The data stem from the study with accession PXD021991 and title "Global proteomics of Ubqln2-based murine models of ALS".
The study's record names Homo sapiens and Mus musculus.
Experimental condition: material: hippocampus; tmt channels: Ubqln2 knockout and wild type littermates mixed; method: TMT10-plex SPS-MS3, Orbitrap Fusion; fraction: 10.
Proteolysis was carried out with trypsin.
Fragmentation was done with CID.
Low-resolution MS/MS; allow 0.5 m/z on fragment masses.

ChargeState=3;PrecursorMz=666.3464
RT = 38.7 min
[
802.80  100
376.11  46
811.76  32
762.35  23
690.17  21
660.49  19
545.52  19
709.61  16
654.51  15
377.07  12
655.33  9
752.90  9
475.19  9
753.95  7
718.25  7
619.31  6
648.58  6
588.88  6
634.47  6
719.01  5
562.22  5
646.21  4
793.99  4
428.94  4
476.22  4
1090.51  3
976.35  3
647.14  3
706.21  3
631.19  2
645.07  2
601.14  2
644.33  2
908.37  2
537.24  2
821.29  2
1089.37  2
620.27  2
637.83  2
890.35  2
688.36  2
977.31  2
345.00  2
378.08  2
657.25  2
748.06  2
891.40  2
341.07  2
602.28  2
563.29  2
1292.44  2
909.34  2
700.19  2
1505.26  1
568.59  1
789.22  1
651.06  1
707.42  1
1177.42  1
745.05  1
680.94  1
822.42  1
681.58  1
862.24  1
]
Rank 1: (tmt)-TGNESGSNLSDSGSVK(tmt)
Confidence: 0.99
Mods: a TMT 6/10/11-plex tag on the N-terminus and a TMT 6/10/11-plex tag on K16 | Formula: C75[13C]8H139N21[15N]2O33 | Matched intensity: 73% | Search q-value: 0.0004 | Order not fixed by the main ion series: T1-E4, G6-S7
Peak annotations:
[
802.80  100 "b15-H2O++ or b15-NH3++"
376.11  46 "y1+"
811.76  32 "b15++"
762.35  23 "?"
690.17  21 "b12++ or a5+"
660.49  19 "parent-H2O+++"
545.52  19 "b9++"
709.61  16 "b13-H2O++ or b13-NH3++"
654.51  15 "?"
377.07  12 "y1+ iso1"
655.33  9 "?"
752.90  9 "b14-H2O++"
475.19  9 "y2+"
753.95  7 "?"
718.25  7 "b5+"
619.31  6 "y4+"
648.58  6 "?"
588.88  6 "b10++"
634.47  6 "?"
719.01  5 "?"
562.22  5 "y3+"
646.21  4 "b11++"
793.99  4 "?"
428.94  4 "?"
476.22  4 "y2+ iso1"
1090.51  3 "?"
976.35  3 "b8+"
647.14  3 "?"
706.21  3 "y5+"
631.19  2 "b4+"
645.07  2 "?"
601.14  2 "?"
644.33  2 "?"
908.37  2 "y7+"
537.24  2 "?"
821.29  2 "y6+"
1089.37  2 "b9+"
620.27  2 "y4+ iso1"
637.83  2 "?"
890.35  2 "y7-H2O+"
688.36  2 "y5-H2O+"
977.31  2 "b8+ iso1"
345.00  2 "?"
378.08  2 "?"
657.25  2 "?"
748.06  2 "?"
891.40  2 "?"
341.07  2 "?"
602.28  2 "?"
563.29  2 "y3+ iso1"
1292.44  2 "?"
909.34  2 "y7+ iso1"
700.19  2 "?"
1505.26  1 "?"
568.59  1 "?"
789.22  1 "?"
651.06  1 "?"
707.42  1 "?"
1177.42  1 "?"
745.05  1 "?"
680.94  1 "?"
822.42  1 "y6+ iso1"
681.58  1 "?"
862.24  1 "b7+"
]